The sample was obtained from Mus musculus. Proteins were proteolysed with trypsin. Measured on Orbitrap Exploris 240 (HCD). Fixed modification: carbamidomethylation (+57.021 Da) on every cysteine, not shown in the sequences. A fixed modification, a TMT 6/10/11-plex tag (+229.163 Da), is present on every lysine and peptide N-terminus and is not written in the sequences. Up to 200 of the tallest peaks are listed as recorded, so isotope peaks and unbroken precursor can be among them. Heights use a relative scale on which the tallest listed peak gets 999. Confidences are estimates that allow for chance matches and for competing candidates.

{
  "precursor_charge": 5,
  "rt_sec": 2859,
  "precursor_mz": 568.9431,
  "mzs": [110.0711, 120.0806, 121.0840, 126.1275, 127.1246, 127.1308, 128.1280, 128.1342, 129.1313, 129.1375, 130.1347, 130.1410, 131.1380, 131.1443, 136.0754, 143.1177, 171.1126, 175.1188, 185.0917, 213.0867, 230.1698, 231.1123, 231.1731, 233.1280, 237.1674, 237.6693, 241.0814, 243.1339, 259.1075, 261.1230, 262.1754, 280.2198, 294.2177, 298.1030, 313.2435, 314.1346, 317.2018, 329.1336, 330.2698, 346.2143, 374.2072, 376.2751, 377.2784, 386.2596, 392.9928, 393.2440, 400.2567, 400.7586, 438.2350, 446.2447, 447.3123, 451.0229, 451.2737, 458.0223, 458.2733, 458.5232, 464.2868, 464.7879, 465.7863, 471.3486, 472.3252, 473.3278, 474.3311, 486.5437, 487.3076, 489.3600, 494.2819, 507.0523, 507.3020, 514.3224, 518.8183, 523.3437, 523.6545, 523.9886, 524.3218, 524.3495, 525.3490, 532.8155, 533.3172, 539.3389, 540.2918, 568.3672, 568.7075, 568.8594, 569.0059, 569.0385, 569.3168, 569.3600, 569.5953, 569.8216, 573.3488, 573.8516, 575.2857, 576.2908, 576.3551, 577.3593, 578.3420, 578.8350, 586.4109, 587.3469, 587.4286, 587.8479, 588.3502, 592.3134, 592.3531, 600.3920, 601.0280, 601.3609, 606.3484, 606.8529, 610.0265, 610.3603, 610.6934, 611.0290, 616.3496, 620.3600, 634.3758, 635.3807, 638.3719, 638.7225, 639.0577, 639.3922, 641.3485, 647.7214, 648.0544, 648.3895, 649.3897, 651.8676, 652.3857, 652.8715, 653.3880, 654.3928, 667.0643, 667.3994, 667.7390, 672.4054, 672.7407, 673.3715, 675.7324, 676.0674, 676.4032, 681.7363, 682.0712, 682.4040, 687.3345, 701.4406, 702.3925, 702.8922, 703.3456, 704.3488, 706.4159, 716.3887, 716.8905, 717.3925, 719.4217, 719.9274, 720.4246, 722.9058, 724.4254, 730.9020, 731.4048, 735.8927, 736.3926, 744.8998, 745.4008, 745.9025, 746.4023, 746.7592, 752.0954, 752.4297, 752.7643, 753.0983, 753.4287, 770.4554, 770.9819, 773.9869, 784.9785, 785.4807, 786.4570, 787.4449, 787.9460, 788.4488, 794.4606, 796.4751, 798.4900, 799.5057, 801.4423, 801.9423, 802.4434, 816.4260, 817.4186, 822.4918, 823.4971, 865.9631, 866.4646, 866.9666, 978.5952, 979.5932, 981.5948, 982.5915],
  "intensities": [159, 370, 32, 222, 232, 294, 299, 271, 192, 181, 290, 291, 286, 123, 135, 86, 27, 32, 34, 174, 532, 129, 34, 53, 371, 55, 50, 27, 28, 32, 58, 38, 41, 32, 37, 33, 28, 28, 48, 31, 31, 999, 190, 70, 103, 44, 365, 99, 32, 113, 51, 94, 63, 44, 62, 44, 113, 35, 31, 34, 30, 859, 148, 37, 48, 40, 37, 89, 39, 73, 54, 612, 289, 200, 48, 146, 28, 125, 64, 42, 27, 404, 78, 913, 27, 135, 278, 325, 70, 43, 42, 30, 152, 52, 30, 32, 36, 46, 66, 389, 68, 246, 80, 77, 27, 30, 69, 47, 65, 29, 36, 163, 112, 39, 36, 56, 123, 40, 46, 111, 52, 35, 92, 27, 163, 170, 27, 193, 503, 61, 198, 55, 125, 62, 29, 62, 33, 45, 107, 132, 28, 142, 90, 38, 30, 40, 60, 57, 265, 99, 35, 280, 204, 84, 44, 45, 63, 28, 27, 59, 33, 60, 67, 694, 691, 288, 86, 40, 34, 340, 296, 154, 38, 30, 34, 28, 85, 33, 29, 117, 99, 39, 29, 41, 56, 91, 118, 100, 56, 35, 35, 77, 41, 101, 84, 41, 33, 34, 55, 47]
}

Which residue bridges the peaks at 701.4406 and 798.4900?
The difference is 97.0494, which corresponds to proline (P), residue mass 97.0528.

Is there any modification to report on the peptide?
Negative.

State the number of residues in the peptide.
Length: 16 residues.

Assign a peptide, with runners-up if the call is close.
1) KPDQHFKPYLTPDLPK: 99%

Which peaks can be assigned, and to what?
Imm-H: 110.0711
Imm-F: 120.0806
Imm-F 13C: 121.0840
reporter: 126.1275
reporter: 127.1246
reporter: 127.1308
reporter: 128.1280
reporter: 128.1342
reporter: 129.1313
reporter: 129.1375
reporter: 130.1347
reporter: 130.1410
reporter: 131.1380
reporter: 131.1443
Imm-Y: 136.0754
int PD-CO: 185.0917
int PD: 213.0867
cleaved tag: 230.1698
cleaved tag 13C: 231.1731
int PY-CO: 233.1280
y(2)++: 237.1674
y(2)++ 13C: 237.6693
int PY: 261.1230
b(1)++: 294.2177
int TPD: 314.1346
int PYL: 374.2072
y(1)+: 376.2751
y(1)+ 13C: 377.2784
b(3)++: 400.2567
b(3)++ 13C: 400.7586
b(4)++: 464.2868
b(4)++ 13C: 464.7879
y(2)+: 473.3278
y(2)+ 13C: 474.3311
b(7)+++: 523.6545
b(7)+++ 13C: 523.9886
b(7)+++ 13C2: 524.3218
b(5)++: 532.8155
b(5)++ 13C: 533.3172
y(3)+: 586.4109
b(1)+: 587.4286
b(6)++: 606.3484
b(6)++ 13C: 606.8529
b(9)+++: 610.3603
b(9)+++ 13C: 610.6934
b(9)+++ 13C2: 611.0290
b(10)+++: 648.0544
b(10)+++ 13C: 648.3895
b(11)+++: 681.7363
b(11)+++ 13C: 682.0712
b(11)+++ 13C2: 682.4040
int PYLTPD: 687.3345
y(4)+: 701.4406
y(15)+++: 752.0954
b(13)+++: 752.4297
b(13)+++ 13C: 752.7643
b(13)+++ 13C2: 753.0983
b(13)+++ 13C3: 753.4287
int QHFK: 770.4554
b(7)++: 784.9785
b(7)++ 13C: 785.4807
y(5)+: 798.4900
b(3)+: 799.5057

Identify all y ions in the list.
y1, y2, y3, y4, y5 and y15.

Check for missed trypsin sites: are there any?
None.